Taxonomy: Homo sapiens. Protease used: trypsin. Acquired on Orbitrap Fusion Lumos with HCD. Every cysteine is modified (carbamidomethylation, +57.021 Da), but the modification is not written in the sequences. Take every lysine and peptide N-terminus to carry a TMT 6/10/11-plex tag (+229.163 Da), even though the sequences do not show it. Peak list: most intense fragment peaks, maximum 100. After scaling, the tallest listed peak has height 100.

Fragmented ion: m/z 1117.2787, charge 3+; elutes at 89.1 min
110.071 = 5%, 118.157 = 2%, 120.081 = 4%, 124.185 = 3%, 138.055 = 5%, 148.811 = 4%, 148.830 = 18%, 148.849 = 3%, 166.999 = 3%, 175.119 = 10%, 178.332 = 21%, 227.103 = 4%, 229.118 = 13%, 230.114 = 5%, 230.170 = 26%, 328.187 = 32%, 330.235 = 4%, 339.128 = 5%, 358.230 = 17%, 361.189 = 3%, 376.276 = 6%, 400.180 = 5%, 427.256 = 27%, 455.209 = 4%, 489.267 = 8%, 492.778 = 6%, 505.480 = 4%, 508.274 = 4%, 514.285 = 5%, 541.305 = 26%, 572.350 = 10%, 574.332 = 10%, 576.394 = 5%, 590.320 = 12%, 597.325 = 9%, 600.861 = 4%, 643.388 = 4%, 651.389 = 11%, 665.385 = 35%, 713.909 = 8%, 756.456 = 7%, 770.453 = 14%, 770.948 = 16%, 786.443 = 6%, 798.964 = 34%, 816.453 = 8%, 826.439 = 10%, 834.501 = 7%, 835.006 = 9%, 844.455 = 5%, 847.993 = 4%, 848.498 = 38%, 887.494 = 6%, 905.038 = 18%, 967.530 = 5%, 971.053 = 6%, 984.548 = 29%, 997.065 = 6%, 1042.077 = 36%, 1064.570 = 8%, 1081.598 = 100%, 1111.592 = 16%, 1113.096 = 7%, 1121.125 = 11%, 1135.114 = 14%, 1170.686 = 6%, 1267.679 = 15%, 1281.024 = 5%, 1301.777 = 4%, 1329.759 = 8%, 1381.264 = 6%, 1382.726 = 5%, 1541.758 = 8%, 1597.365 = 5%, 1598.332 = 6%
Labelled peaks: 175.119 = y1 | 227.103 = EP internal | 230.170 = intact tag | 330.235 = a1 | 358.230 = b1 | 489.267 = b2 | 492.778 = y9++ | 508.274 = PPALE internal | 541.305 = y10++ | 572.350 = b6++ | 574.332 = y5 | 590.320 = b3 | 600.861 = b7++ | 665.385 = b8++ | 713.909 = b9++ | 770.453 = b10++ | 770.948 = b10++ M+1 | 786.443 = b5 | 798.964 = b11++ | 816.453 = y7 | 848.498 = b12++ | 887.494 = y8 | 905.038 = b13++ | 967.530 = y9-NH3 | 984.548 = y9 | 1042.077 = b15++ | 1064.570 = y10-NH3 | 1081.598 = y10 | 1111.592 = prec-NH3+++ | 1135.114 = b16++ | 1267.679 = y11 | 1329.759 = b8 | 1541.758 = y13
ID: QMTPVKGEPLGVICNWPPALESALQR [almost certain, 99%]
Modified residues: only the fixed ones
Explained intensity: 64%
Bond coverage: 19 of 25
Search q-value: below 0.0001
Residues whose order the peaks leave open: P4-V5, C14-N15, L20-E21, S22-Q25